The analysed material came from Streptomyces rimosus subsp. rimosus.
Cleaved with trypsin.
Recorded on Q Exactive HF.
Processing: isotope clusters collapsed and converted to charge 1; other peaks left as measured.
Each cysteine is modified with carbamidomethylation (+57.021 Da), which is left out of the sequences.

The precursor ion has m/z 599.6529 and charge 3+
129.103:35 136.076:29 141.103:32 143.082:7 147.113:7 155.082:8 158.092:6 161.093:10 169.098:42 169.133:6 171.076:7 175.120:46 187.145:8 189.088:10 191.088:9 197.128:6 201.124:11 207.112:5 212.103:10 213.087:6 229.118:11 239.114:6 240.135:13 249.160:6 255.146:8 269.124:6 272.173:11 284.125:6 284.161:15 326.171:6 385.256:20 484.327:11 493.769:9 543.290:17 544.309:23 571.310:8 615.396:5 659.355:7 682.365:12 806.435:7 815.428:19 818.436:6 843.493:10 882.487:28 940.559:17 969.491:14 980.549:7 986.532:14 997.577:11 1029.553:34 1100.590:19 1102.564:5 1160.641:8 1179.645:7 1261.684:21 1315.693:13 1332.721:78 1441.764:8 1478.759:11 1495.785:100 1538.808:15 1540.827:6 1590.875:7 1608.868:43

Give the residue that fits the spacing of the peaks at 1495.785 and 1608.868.
Between the peaks lies a gap of 113.083, matching leucine or isoleucine (L/I), for which the residue mass is 113.084.

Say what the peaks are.
175.120 y1 | 484.327 y4 | 997.577 y8 | 1160.641 y9 | 1261.684 y10 | 1332.721 y11 | 1495.785 y12 | 1608.868 y13 | 189.088 b2 | 158.092 y1-NH3 | 843.493 y7-NH3 | 980.549 y8-NH3 | 1315.693 y11-NH3 | 1478.759 y12-NH3 | 171.076 b2-H2O | 284.161 b3-H2O | 161.093 a2 | 136.076 imm(Y)

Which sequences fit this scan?
STLYATYHGYRPLVR
Confidence: very high